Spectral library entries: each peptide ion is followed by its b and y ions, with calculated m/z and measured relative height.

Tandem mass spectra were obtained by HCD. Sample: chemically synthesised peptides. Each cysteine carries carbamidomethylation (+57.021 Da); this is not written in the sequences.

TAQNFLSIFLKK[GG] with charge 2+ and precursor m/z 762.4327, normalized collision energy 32
  picco 173.092 int. 18 [b2]
  picco 261.156 int. 37 [y1]
  picco 301.151 int. 15 [b3]
  picco 389.251 int. 81 [y2]
  picco 415.194 int. 16 [b4]
  picco 502.335 int. 40 [y3]
  picco 562.262 int. 26 [b5]
  picco 649.403 int. 64 [y4]
  picco 675.346 int. 6 [b6]
  picco 676.390 int. 4 [y10(2+)]
  picco 711.909 int. 1 [y11(2+)]
  picco 762.487 int. 32 [y5]
  picco 849.519 int. 100 [y6]
  picco 875.462 int. 1 [b8]
  picco 962.603 int. 75 [y7]
  picco 1022.531 int. 1 [b9]
  picco 1109.672 int. 36 [y8]
  picco 1223.715 int. 38 [y9]
  picco 1351.773 int. 5 [y10]

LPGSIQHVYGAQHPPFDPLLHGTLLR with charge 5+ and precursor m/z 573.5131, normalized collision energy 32
  picco 175.119 int. 11 [y1]
  picco 211.144 int. 18 [b2]
  picco 268.166 int. 1 [b3]
  picco 288.203 int. 2 [y2]
  picco 348.711 int. 65 [y6(2+)]
  picco 355.198 int. 5 [b4]
  picco 367.203 int. 7 [b7(2+)]
  picco 401.287 int. 3 [y3]
  picco 405.253 int. 15 [y7(2+)]
  picco 416.737 int. 2 [b8(2+)]
  picco 460.266 int. 9 [y12(3+)]
  picco 461.795 int. 5 [y8(2+)]
  picco 492.617 int. 71 [y13(3+)]
  picco 502.335 int. 9 [y4]
  picco 510.322 int. 100 [y9(2+)]
  picco 538.303 int. 4 [y14(3+)]
  picco 559.356 int. 79 [y5]
  picco 567.835 int. 6 [y10(2+)]
  picco 596.340 int. 3 [b6]
  picco 615.641 int. 4 [b17(3+)]
  picco 623.676 int. 7 [y17(3+)]
  picco 626.328 int. 3 [b12(2+)]
  picco 641.369 int. 5 [y11(2+)]
  picco 678.030 int. 23 [y18(3+)]
  picco 689.896 int. 31 [y12(2+)]
  picco 694.857 int. 2 [b13(2+)]
  picco 696.415 int. 57 [y6]
  picco 711.053 int. 7 [y19(3+)]
  picco 733.399 int. 6 [b7]
  picco 738.422 int. 82 [y13(2+)]
  picco 756.739 int. 6 [y20(3+)]
  picco 799.426 int. 1 [y21(3+)]
  picco 806.952 int. 2 [y14(2+)]
  picco 809.499 int. 17 [y7]
  picco 832.468 int. 2 [b8]
  picco 865.444 int. 1 [b16(2+)]
  picco 866.131 int. 1 [y23(3+)]
  picco 922.583 int. 3 [y8]
  picco 922.958 int. 8 [b17(2+)]
  picco 935.010 int. 1 [y17(2+)]
  picco 971.484 int. 12 [b18(2+)]
  picco 1016.542 int. 3 [y18(2+)]
  picco 1019.636 int. 19 [y9]
  picco 1028.026 int. 4 [b19(2+)]
  picco 1134.663 int. 3 [y10]
  picco 1251.648 int. 3 [b12]
  picco 1281.731 int. 1 [y11]
  picco 1378.784 int. 2 [y12]
  picco 1475.837 int. 2 [y13]

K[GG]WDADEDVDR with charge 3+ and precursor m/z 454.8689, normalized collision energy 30
  picco 175.119 int. 45 [y1]
  picco 195.111 int. 4 [y3(2+)]
  picco 252.624 int. 2 [y4(2+)]
  picco 272.629 int. 3 [b3(2+)]
  picco 290.146 int. 59 [y2]
  picco 308.148 int. 2 [b4(2+)]
  picco 365.661 int. 4 [b5(2+)]
  picco 389.214 int. 78 [y3]
  picco 429.224 int. 17 [b2]
  picco 504.241 int. 100 [y4]
  picco 544.251 int. 34 [b3]
  picco 615.289 int. 42 [b4]
  picco 633.284 int. 36 [y5]
  picco 730.315 int. 37 [b5]
  picco 748.311 int. 23 [y6]
  picco 819.348 int. 7 [y7]
  picco 859.358 int. 5 [b6]
  picco 934.375 int. 5 [y8]
  picco 974.385 int. 6 [b7]

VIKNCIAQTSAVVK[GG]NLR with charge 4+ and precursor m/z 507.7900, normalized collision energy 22
  picco 175.119 int. 7 [y1]
  picco 213.160 int. 21 [b2]
  picco 288.203 int. 4 [y2]
  picco 308.168 int. 9 [b5(2+)]
  picco 322.696 int. 8 [y4(2+)]
  picco 364.710 int. 17 [b6(2+)]
  picco 372.230 int. 20 [y5(2+)]
  picco 400.228 int. 11 [b7(2+)]
  picco 402.246 int. 20 [y3]
  picco 410.570 int. 5 [y10(3+)]
  picco 421.764 int. 11 [y6(2+)]
  picco 434.249 int. 5 [y11(3+)]
  picco 455.298 int. 1 [b4]
  picco 457.283 int. 8 [y7(2+)]
  picco 464.258 int. 6 [b8(2+)]
  picco 500.799 int. 10 [y8(2+)]
  picco 514.781 int. 3 [b9(2+)]
  picco 525.287 int. 1 [y13(3+)]
  picco 542.971 int. 1 [b14(3+)]
  picco 551.322 int. 38 [y9(2+)]
  picco 563.302 int. 2 [y14(3+)]
  picco 593.816 int. 10 [b11(2+)]
  picco 606.000 int. 100 [y15(3+)]
  picco 615.328 int. 52 [b5]
  picco 643.350 int. 8 [b12(2+)]
  picco 643.695 int. 49 [y16(3+)]
  picco 644.384 int. 55 [y4]
  picco 650.870 int. 94 [y11(2+)]
  picco 707.412 int. 2 [y12(2+)]
  picco 728.412 int. 10 [b6]
  picco 743.452 int. 39 [y5]
  picco 787.428 int. 2 [y13(2+)]
  picco 799.449 int. 5 [b7]
  picco 842.521 int. 17 [y6]
  picco 844.449 int. 2 [y14(2+)]
  picco 913.558 int. 8 [y7]
  picco 927.508 int. 2 [b8]
  picco 1000.590 int. 8 [y8]
  picco 1101.637 int. 8 [y9]
  picco 1186.625 int. 1 [b11]

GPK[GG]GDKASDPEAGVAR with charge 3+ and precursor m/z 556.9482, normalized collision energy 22
  picco 155.081 int. 2 [b2]
  picco 175.119 int. 1 [y1]
  picco 246.156 int. 1 [y2]
  picco 349.185 int. 1 [b6(2+)]
  picco 350.193 int. 79 [y7(2+)]
  picco 384.704 int. 5 [b7(2+)]
  picco 397.219 int. 18 [b3]
  picco 402.246 int. 14 [y4]
  picco 407.706 int. 5 [y8(2+)]
  picco 428.220 int. 8 [b8(2+)]
  picco 473.283 int. 19 [y5]
  picco 485.733 int. 100 [b9(2+)]
  picco 486.741 int. 6 [y10(2+)]
  picco 534.259 int. 4 [b10(2+)]
  picco 550.788 int. 2 [y11(2+)]
  picco 569.268 int. 2 [b5]
  picco 598.781 int. 21 [b11(2+)]
  picco 602.326 int. 8 [y6]
  picco 634.299 int. 16 [b12(2+)]
  picco 636.813 int. 29 [y13(2+)]
  picco 662.810 int. 3 [b13(2+)]
  picco 697.363 int. 3 [b6]
  picco 699.378 int. 63 [y7]
  picco 712.344 int. 1 [b14(2+)]
  picco 757.882 int. 7 [y14(2+)]
  picco 814.405 int. 5 [y8]
  picco 855.432 int. 3 [b8]
  picco 901.437 int. 4 [y9]
  picco 970.459 int. 29 [b9]
  picco 972.474 int. 2 [y10]

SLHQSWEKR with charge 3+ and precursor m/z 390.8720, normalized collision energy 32
  picco 175.119 int. 90 [y1]
  picco 201.123 int. 13 [b2]
  picco 303.214 int. 100 [y2]
  picco 309.672 int. 4 [y4(2+)]
  picco 338.182 int. 16 [b3]
  picco 353.188 int. 5 [y5(2+)]
  picco 370.180 int. 3 [b6(2+)]
  picco 417.217 int. 11 [y6(2+)]
  picco 432.257 int. 52 [y3]
  picco 466.241 int. 6 [b4]
  picco 485.746 int. 52 [y7(2+)]
  picco 542.288 int. 5 [y8(2+)]
  picco 553.273 int. 5 [b5]
  picco 618.336 int. 22 [y4]
  picco 705.368 int. 53 [y5]
  picco 833.426 int. 44 [y6]

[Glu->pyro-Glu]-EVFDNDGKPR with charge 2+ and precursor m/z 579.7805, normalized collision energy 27
  picco 175.119 int. 8 [y1]
  picco 211.108 int. 3 [b2]
  picco 272.172 int. 100 [y2]
  picco 286.661 int. 1 [y5(2+)]
  picco 343.683 int. 44 [y6(2+)]
  picco 358.176 int. 13 [b3]
  picco 400.267 int. 7 [y3]
  picco 401.196 int. 30 [y7(2+)]
  picco 457.288 int. 45 [y4]
  picco 473.203 int. 11 [b4]
  picco 474.730 int. 81 [y8(2+)]
  picco 524.265 int. 1 [y9(2+)]
  picco 572.315 int. 28 [y5]
  picco 587.246 int. 4 [b5]
  picco 686.358 int. 27 [y6]
  picco 702.273 int. 11 [b6]
  picco 759.294 int. 6 [b7]
  picco 801.385 int. 26 [y7]
  picco 887.389 int. 1 [b8]
  picco 948.453 int. 6 [y8]
  picco 984.442 int. 2 [b9]

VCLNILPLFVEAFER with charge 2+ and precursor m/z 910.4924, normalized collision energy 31
  picco 175.119 int. 5 [y1]
  picco 260.106 int. 29 [b2]
  picco 373.190 int. 11 [b3]
  picco 487.233 int. 11 [b4]
  picco 522.267 int. 8 [y4]
  picco 600.317 int. 12 [b5]
  picco 651.310 int. 2 [y5]
  picco 750.378 int. 6 [y6]
  picco 897.446 int. 6 [y7]
  picco 1010.531 int. 2 [y8]
  picco 1107.583 int. 100 [y9]
  picco 1220.667 int. 42 [y10]
  picco 1333.751 int. 10 [y11]
  picco 1447.794 int. 11 [y12]
  picco 1560.878 int. 6 [y13]

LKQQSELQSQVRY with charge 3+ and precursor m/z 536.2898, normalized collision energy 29
  picco 182.081 int. 15 [y1]
  picco 242.186 int. 13 [b2]
  picco 283.158 int. 1 [y4(2+)]
  picco 293.171 int. 2 [b5(2+)]
  picco 326.674 int. 6 [y5(2+)]
  picco 338.182 int. 20 [y2]
  picco 357.693 int. 8 [b6(2+)]
  picco 370.245 int. 8 [b3]
  picco 390.704 int. 3 [y6(2+)]
  picco 414.235 int. 7 [b7(2+)]
  picco 437.251 int. 29 [y3]
  picco 447.246 int. 3 [y7(2+)]
  picco 478.264 int. 3 [b8(2+)]
  picco 498.303 int. 6 [b4]
  picco 521.780 int. 2 [b9(2+)]
  picco 565.309 int. 24 [y4]
  picco 585.336 int. 3 [b5]
  picco 652.341 int. 100 [y5]
  picco 714.378 int. 26 [b6]
  picco 747.389 int. 3 [y12(2+)]
  picco 780.400 int. 34 [y6]
  picco 827.462 int. 10 [b7]
  picco 893.484 int. 6 [y7]
  picco 955.521 int. 2 [b8]

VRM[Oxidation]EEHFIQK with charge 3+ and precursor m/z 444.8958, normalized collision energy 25
  picco 147.113 int. 37 [y1]
  picco 256.177 int. 1 [b2]
  picco 268.166 int. 8 [y4(2+)]
  picco 275.171 int. 10 [y2]
  picco 331.152 int. 3 [b5(2+)]
  picco 336.695 int. 23 [y5(2+)]
  picco 388.255 int. 21 [y3]
  picco 399.682 int. 71 [b6(2+)]
  picco 401.216 int. 26 [y6(2+)]
  picco 403.212 int. 1 [b3]
  picco 473.216 int. 100 [b7(2+)]
  picco 529.758 int. 64 [b8(2+)]
  picco 532.255 int. 34 [b4]
  picco 535.324 int. 45 [y4]
  picco 593.787 int. 70 [b9(2+)]
  picco 661.297 int. 26 [b5]
  picco 672.383 int. 12 [y5]
  picco 798.356 int. 18 [b6]
  picco 801.425 int. 1 [y6]
  picco 945.425 int. 4 [b7]
  picco 1058.509 int. 3 [b8]

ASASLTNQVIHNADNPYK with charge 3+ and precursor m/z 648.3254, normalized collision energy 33
  picco 147.113 int. 19 [y1]
  picco 159.076 int. 72 [b2]
  picco 310.176 int. 12 [y2]
  picco 317.146 int. 15 [b4]
  picco 407.229 int. 56 [y3]
  picco 479.723 int. 23 [y8(2+)]
  picco 521.272 int. 49 [y4]
  picco 536.265 int. 10 [y9(2+)]
  picco 585.799 int. 4 [y10(2+)]
  picco 636.299 int. 11 [y5]
  picco 649.828 int. 13 [y11(2+)]
  picco 706.849 int. 34 [y12(2+)]
  picco 707.336 int. 36 [y6]
  picco 757.373 int. 85 [y13(2+)]
  picco 813.915 int. 38 [y14(2+)]
  picco 821.379 int. 47 [y7]
  picco 857.431 int. 43 [y15(2+)]
  picco 892.950 int. 18 [y16(2+)]
  picco 936.466 int. 4 [y17(2+)]
  picco 958.438 int. 100 [y8]
  picco 1071.522 int. 74 [y9]
  picco 1170.590 int. 28 [y10]
  picco 1298.649 int. 8 [y11]
  picco 1307.670 int. 5 [b13]

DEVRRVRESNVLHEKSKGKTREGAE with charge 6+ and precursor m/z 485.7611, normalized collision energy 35
  picco 148.060 int. 100 [y1]
  picco 219.098 int. 6 [y2]
  picco 245.077 int. 4 [b2]
  picco 304.510 int. 1 [b7(3+)]
  picco 328.677 int. 1 [b5(2+)]
  picco 347.525 int. 1 [b8(3+)]
  picco 395.706 int. 1 [y7(2+)]
  picco 414.550 int. 20 [b10(3+)]
  picco 424.217 int. 6 [y8(2+)]
  picco 440.569 int. 3 [y12(3+)]
  picco 447.573 int. 30 [b11(3+)]
  picco 456.262 int. 9 [b7(2+)]
  picco 485.267 int. 31 [b12(3+)]
  picco 488.265 int. 3 [y9(2+)]
  picco 531.781 int. 20 [y10(2+)]
  picco 561.263 int. 6 [y5]
  picco 573.968 int. 11 [b14(3+)]
  picco 595.828 int. 11 [y11(2+)]
  picco 616.666 int. 4 [b15(3+)]
  picco 621.321 int. 10 [b10(2+)]
  picco 656.347 int. 3 [b5]
  picco 660.349 int. 7 [y12(2+)]
  picco 670.855 int. 23 [b11(2+)]
  picco 727.397 int. 26 [b12(2+)]
  picco 728.879 int. 4 [y13(2+)]
  picco 847.427 int. 6 [y8]

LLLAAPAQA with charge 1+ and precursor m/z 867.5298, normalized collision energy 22
  picco 218.114 int. 3 [y2]
  picco 386.203 int. 100 [y4]
  picco 411.297 int. 3 [b4]
  picco 457.241 int. 18 [y5]
  picco 482.334 int. 17 [b5]
  picco 528.278 int. 6 [y6]
  picco 579.386 int. 3 [b6]
  picco 641.362 int. 5 [y7]
  picco 650.424 int. 7 [b7]
  picco 778.482 int. 16 [b8]